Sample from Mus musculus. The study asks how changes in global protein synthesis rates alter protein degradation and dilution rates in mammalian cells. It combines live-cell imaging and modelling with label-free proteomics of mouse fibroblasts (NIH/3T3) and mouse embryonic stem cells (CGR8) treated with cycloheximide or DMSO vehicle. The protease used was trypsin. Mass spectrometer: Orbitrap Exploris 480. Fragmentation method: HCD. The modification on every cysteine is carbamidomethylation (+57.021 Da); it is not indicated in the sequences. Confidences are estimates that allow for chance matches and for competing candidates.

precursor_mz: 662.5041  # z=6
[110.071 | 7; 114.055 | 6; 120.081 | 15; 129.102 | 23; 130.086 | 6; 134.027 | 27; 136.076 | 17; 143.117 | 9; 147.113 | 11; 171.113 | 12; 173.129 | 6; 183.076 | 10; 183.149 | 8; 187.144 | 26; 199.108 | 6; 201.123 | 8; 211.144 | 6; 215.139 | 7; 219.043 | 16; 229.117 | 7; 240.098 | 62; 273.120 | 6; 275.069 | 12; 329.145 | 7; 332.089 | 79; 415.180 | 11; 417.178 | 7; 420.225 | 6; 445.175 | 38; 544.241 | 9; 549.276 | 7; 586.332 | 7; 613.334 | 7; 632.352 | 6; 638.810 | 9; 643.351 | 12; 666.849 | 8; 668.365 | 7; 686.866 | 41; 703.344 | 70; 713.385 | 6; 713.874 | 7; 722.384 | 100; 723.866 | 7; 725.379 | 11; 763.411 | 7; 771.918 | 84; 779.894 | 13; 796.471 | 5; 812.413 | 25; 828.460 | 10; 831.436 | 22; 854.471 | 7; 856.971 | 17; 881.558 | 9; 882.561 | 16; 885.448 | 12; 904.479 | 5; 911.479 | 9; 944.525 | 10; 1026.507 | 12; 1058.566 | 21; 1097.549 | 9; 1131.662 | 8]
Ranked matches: {"QDSKLDYDNIPTVVFSHPPIGTVGLTEDEAVHKYGK": 0.60, "something unlisted": 0.40}
Precursor neutral mass: 3968.981 Da
Ion assignments:
ion	m/z
y1	147.11
y5	632.35
y11++	638.81
y13++	723.87
y1-H2O	129.10
y1-NH3	130.09
imm H	110.07
imm F	120.08
imm Y	136.08